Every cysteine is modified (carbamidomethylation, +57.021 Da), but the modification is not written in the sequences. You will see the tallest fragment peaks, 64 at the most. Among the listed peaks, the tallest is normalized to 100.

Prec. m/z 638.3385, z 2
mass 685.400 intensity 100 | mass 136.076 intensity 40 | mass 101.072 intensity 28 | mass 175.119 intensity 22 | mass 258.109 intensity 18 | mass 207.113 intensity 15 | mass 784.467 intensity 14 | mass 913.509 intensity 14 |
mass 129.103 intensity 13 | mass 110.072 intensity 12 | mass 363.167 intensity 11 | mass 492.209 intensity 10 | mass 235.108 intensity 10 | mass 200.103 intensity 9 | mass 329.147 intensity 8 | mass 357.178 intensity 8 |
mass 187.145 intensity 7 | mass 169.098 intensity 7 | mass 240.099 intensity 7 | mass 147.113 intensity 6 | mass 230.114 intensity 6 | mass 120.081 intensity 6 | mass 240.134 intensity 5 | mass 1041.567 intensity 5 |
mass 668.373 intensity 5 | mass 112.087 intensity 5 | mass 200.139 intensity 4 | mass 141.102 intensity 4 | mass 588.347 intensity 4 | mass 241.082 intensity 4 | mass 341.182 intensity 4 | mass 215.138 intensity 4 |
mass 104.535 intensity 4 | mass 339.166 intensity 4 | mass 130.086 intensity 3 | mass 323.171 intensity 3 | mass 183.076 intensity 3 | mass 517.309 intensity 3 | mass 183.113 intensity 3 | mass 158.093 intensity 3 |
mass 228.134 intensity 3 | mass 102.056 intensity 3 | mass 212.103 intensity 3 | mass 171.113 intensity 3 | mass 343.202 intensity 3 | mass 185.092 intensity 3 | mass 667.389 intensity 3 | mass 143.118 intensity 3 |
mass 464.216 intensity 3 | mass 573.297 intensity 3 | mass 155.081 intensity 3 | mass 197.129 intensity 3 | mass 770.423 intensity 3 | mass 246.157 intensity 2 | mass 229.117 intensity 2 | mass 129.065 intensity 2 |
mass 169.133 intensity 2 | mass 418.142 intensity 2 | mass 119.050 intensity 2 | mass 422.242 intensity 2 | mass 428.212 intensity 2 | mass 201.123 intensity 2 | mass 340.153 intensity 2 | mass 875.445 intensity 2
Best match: YAQEVPAATVAR, firm
Formula: C56H90N16O18; Theoretical neutral mass: 1274.6619 Da; Precursor mass error: +0.4 ppm; Bonds covered: 8 of 11; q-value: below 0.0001; Protein: ABC transporter, solute-binding protein (L490_4764, A0ABR4RG92); Species: Bordetella bronchiseptica; Precursor neutral mass: 1274.662 Da
Annotated peaks:
mass 685.400 intensity 100 ion y7 | mass 136.076 intensity 40 ion imm Y | mass 101.072 intensity 28 ion imm Q | mass 175.119 intensity 22 ion y1 | mass 258.109 intensity 18 ion internal-QE | mass 207.113 intensity 15 ion a2 | mass 784.467 intensity 14 ion y8 | mass 913.509 intensity 14 ion y9 |
mass 129.103 intensity 13 ion ? | mass 110.072 intensity 12 ion ? | mass 363.167 intensity 11 ion b3 | mass 492.209 intensity 10 ion b4 | mass 235.108 intensity 10 ion b2 | mass 200.103 intensity 9 ion internal-AQ | mass 329.147 intensity 8 ion internal-AQE | mass 357.178 intensity 8 ion internal-QEV |
mass 187.145 intensity 7 ion ? | mass 169.098 intensity 7 ion internal-PA | mass 240.099 intensity 7 ion internal-QE-H2O | mass 147.113 intensity 6 ion ? | mass 230.114 intensity 6 ion internal-QE-CO | mass 120.081 intensity 6 ion ? | mass 240.134 intensity 5 ion internal-PAA | mass 1041.567 intensity 5 ion y10 |
mass 668.373 intensity 5 ion y7-NH3 | mass 112.087 intensity 5 ion imm R-NH3 | mass 200.139 intensity 4 ion ? | mass 141.102 intensity 4 ion internal-PA-CO | mass 588.347 intensity 4 ion y6 | mass 241.082 intensity 4 ion ? | mass 341.182 intensity 4 ion internal-PAAT | mass 215.138 intensity 4 ion ? |
mass 104.535 intensity 4 ion ? | mass 339.166 intensity 4 ion internal-QEV-H2O | mass 130.086 intensity 3 ion ? | mass 323.171 intensity 3 ion ? | mass 183.076 intensity 3 ion ? | mass 517.309 intensity 3 ion y5 | mass 183.113 intensity 3 ion internal-TV-H2O | mass 158.093 intensity 3 ion y1-NH3 |
mass 228.134 intensity 3 ion ? | mass 102.056 intensity 3 ion imm E | mass 212.103 intensity 3 ion ? | mass 171.113 intensity 3 ion internal-VA | mass 343.202 intensity 3 ion y7++ | mass 185.092 intensity 3 ion ? | mass 667.389 intensity 3 ion y7-H2O | mass 143.118 intensity 3 ion internal-VA-CO |
mass 464.216 intensity 3 ion a4 | mass 573.297 intensity 3 ion ? | mass 155.081 intensity 3 ion ? | mass 197.129 intensity 3 ion internal-VP | mass 770.423 intensity 3 ion ? | mass 246.157 intensity 2 ion y2 | mass 229.117 intensity 2 ion internal-EV | mass 129.065 intensity 2 ion ? |
mass 169.133 intensity 2 ion internal-VP-CO | mass 418.142 intensity 2 ion ? | mass 119.050 intensity 2 ion ? | mass 422.242 intensity 2 ion ? | mass 428.212 intensity 2 ion internal-AQEV | mass 201.123 intensity 2 ion internal-TV | mass 340.153 intensity 2 ion ? | mass 875.445 intensity 2 ion ?

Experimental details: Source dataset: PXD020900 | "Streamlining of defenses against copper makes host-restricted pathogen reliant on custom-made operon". The sample was obtained from Bordetella bronchiseptica. Recorded for this sample: material: cells; medium: Stainer-Scholte medium. Protease for the digest: trypsin. The experiment used Q Exactive as its mass spectrometer.